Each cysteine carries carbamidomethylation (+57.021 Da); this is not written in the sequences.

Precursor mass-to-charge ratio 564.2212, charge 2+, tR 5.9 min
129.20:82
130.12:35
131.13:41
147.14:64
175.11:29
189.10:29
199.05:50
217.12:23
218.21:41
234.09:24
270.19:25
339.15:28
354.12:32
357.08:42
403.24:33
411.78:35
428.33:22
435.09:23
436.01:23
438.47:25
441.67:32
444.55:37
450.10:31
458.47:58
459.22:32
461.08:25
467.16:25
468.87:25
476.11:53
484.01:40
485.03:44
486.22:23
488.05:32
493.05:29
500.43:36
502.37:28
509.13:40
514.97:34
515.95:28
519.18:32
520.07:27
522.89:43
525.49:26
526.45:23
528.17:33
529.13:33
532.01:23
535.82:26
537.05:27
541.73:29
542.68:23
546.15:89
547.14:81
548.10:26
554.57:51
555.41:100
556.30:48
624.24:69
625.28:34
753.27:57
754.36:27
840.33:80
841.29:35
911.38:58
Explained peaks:
  147.14 y1+
  218.21 y2+
  509.13 y4+
  624.24 y5+
  753.27 y6+
  840.33 y7+
  911.38 y8+
  217.12 b2+
  199.05 b2-H2O+
  270.19 b3-H2O+
  189.10 a2+
  555.41 prec-H2O++
  625.28 y5+ M+1
  754.36 y6+ M+1
  841.29 y7+ M+1
Candidates:
- ESASEDCMAK	99%
Mods: only the fixed ones | Chemical formula: C42H70N12O20S2 | Theoretical neutral mass: 1126.4271 Da | Intensity explained: 30% | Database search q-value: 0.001 | Protein match: Vitamin D-binding protein (GC, P02774) | Protein's organism: Homo sapiens | Precursor neutral mass: 1126.428 Da | Order not shown by the fragments: E1-S2, C7-M8

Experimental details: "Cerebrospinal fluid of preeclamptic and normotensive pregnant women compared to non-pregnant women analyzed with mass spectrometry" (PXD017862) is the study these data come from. Origin (species): Homo sapiens. Conditions of this sample: material: cerebrospinal fluid; clinical group: non-pregnant. The digesting enzyme was trypsin. Run on Orbitrap Fusion Lumos, fragmented with HCD. Fragments were measured at unit resolution, so match them within 0.5 m/z.